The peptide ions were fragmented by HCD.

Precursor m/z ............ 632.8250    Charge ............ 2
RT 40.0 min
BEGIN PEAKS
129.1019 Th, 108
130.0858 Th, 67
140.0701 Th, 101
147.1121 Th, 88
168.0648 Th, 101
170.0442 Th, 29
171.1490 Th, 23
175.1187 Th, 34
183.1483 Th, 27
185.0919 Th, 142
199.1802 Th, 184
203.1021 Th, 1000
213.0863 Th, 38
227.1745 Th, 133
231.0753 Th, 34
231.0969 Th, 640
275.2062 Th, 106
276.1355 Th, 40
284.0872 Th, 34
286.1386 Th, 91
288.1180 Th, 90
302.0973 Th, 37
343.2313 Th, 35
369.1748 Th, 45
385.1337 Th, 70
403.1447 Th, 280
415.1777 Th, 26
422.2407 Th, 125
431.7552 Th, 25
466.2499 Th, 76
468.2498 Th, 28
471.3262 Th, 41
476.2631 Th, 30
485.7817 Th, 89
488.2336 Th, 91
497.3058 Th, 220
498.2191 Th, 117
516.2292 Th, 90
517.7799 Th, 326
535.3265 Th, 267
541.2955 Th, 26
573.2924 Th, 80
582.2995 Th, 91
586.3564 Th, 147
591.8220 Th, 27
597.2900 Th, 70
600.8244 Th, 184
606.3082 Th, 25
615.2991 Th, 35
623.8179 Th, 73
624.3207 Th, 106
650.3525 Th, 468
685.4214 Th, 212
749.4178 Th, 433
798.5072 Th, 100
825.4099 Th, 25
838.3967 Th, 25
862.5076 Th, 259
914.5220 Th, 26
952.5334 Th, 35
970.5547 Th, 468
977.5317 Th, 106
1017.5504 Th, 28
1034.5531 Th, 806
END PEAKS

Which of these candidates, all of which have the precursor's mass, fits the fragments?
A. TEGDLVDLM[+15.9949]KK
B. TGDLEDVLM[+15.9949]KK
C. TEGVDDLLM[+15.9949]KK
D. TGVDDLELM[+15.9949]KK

It's A: TEGDLVDLM[+15.9949]KK. Matched fragment ions of the b and y series: 17 for A, 7 for B, 10 for C and 5 for D.

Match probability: 0.99
Annotated peaks: 147.1121: y1 +K; 275.2062: y2 +K; 422.2407: y3 +M[+15.9949]; 535.3265: y4 +L; 650.3525: y5 +D; 749.4178: y6 +V; 862.5076: y7 +L; 431.7552: y7++; 977.5317: y8 +D; 1034.5531: y9 +G; 517.7799: y9++; 582.2995: y10++ +E; 231.0969: b2 +TE; 288.1180: b3 +G; 403.1447: b4 +D; 516.2292: b5 +L; 615.2991: b6 +V; 129.1019: y1-H2O; 130.0858: y1-NH3; 471.3262: y4-CH4SO; 586.3564: y5-CH4SO; 685.4214: y6-CH4SO; 798.5072: y7-CH4SO; 970.5547: y9-CH4SO; 485.7817: y9-CH4SO++; 573.2924: y10-H2O++; 213.0863: b2-H2O; 385.1337: b4-H2O; 498.2191: b5-H2O; 597.2900: b6-H2O; 203.1021: a2; 488.2336: a5; 600.8244: precursor-CH4SO++; 623.8179: precursor-H2O++; 276.1355: int(M[+15.9949]K); 284.0872: int(EGD-H2O); 286.1386: int(GDL); 302.0973: int(EGD); 415.1777: int(EGDL); 624.3207: precursor-H2O++ 13C